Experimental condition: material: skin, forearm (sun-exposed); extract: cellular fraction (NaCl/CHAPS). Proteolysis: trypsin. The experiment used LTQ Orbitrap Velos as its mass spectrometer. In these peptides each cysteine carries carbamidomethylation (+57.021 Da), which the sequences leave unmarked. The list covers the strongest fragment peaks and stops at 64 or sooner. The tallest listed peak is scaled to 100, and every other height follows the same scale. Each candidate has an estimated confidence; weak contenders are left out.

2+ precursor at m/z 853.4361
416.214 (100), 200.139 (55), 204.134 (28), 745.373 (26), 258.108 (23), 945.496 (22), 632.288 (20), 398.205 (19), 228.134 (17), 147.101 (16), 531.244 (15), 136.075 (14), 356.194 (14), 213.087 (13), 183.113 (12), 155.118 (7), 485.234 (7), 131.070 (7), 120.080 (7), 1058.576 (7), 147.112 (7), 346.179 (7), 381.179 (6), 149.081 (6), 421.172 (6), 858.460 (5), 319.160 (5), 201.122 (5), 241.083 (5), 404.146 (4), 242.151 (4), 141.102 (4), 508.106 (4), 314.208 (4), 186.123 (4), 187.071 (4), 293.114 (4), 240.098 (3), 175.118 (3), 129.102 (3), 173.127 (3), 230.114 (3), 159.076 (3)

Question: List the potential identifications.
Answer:
1. NIQEYLSILTDPDGK, almost certain

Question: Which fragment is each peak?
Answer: 416.21 (y4), 200.14 (a2), 204.13 (y2), 745.37 (y7), 258.11 (int. QE), 945.50 (y9), 632.29 (y6), 398.21 (y4-H2O), 228.13 (b2), 531.24 (y5), 136.08 (immonium Y), 356.19 (b3), 213.09 (int. DP), 183.11 (int. LS-H2O), 485.23 (b4), 1058.58 (y10), 147.11 (y1), 421.17 (int. QEY), 858.46 (y8), 319.16 (y3), 201.12 (int. LS), 242.15 (int. IQ), 314.21 (int. LSI), 186.12 (y2-H2O), 293.11 (int. EY), 240.10 (int. QE-H2O), 129.10 (y1-H2O), 173.13 (int. LS-CO), 230.11 (int. QE-CO)

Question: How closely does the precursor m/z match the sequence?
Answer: Referenced to the computed m/z of 853.4358, the error is +0.4 ppm.